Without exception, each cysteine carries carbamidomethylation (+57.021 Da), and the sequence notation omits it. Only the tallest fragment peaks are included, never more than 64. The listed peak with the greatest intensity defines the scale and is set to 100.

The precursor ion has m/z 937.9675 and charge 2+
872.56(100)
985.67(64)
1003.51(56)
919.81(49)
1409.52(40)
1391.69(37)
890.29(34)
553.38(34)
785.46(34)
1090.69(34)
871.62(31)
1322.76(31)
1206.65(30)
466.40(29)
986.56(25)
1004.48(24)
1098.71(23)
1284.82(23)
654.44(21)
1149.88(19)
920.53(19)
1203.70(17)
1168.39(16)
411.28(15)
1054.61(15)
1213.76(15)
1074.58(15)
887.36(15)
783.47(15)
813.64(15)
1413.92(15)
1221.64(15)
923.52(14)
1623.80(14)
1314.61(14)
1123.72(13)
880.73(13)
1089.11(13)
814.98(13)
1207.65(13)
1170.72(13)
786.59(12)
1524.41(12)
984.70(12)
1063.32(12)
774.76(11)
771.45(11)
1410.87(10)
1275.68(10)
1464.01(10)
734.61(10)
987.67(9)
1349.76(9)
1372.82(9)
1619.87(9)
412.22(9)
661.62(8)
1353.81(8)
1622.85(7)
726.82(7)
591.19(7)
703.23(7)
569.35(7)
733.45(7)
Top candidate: DAFQEADILSMTSPITK[Label:13C(6)15N(2)]
Est. probability: 0.99
Mods: a heavy SILAC label on K17
Share of listed intensity explained: 52%
Bond coverage: 13 of 16
Protein match: Acetolactate synthase (ilvB, A0A0H3K9N7)
Location: 141-157
Species: Staphylococcus aureus
Measured neutral mass: 1873.920 Da
Residues the ladder does not order: A2-F3, P14-I15, T16-K17
Interpreted peaks: y4 466.40, y5 553.38, b5 591.19, y6 654.44, y14(2+) 771.45, y7 785.46, y7 iso1 786.59, y16-H2O(2+) 871.62, y8 872.56, y16(2+) 880.73, y9 985.67, b9 1003.51, b9 iso1 1004.48, b10 1090.69, y10 1098.71, b11-H2O 1203.70, y11 1213.76, b11 1221.64, y12 1284.82, b12 1322.76, b13-H2O 1391.69, y13 1413.92, b15 1619.87

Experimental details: Sample species: Staphylococcus aureus subsp. aureus str. Newman. Digestion: trypsin. The fragment scans are low resolution (about ±0.5 m/z).